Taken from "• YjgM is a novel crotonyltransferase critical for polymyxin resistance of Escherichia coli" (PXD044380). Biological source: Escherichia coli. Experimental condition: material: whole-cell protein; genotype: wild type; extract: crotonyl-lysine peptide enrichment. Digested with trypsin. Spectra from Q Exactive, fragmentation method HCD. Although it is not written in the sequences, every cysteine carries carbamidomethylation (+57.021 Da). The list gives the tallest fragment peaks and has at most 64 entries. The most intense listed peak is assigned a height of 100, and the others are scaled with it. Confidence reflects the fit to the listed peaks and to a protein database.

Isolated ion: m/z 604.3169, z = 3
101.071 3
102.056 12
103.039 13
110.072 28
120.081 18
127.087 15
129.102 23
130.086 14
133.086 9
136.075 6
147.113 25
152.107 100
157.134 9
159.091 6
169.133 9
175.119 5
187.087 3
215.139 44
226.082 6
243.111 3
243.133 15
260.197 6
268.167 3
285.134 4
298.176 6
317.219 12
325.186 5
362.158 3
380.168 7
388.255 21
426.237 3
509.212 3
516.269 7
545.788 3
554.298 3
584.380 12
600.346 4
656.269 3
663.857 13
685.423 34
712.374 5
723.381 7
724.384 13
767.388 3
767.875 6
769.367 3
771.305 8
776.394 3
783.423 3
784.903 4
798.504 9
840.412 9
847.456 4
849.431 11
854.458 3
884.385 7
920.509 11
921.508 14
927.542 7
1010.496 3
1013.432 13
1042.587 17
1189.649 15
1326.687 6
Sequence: LENQHFDEITK[+68.0262]AGLK
ID confidence: secure, 99%
Other contenders: nothing close
Mods: crotonylation on K11
Precursor error: +1.5 ppm
Cleavages seen: 13 of 14
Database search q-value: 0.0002
Protein match: Cytochrome bo(3) ubiquinol oxidase subunit 1 (cyoB, P0ABJ0)
Location: 646-660
Observed mass: 1809.929 Da
Peak identities:
* 101.07 = Imm-Q
* 102.06 = Imm-E
* 110.07 = Imm-H
* 120.08 = Imm-F
* 129.10 = y1-18
* 130.09 = y1-17
* 147.11 = y1
* 215.14 = a2
* 243.11 = internal NQ
* 243.13 = b2
* 260.20 = y2
* 268.17 = internal K[+68.0262]A
* 285.13 = internal HF
* 298.18 = internal TK[+68.0262]
* 317.22 = y3
* 325.19 = internal K[+68.0262]AG
* 380.17 = internal NQH
* 388.26 = y4
* 426.24 = internal TK[+68.0262]AG
* 509.21 = internal ENQH
* 584.38 = y5
* 663.86 = y11^2
* 685.42 = y6
* 767.88 = b13-17^2
* 769.37 = b6
* 776.39 = y13-17^2
* 784.90 = y13^2
* 798.50 = y7
* 840.41 = y14-18^2
* 849.43 = y14^2
* 884.39 = b7
* 927.54 = y8
* 1013.43 = b8
* 1042.59 = y9
* 1189.65 = y10
* 1326.69 = y11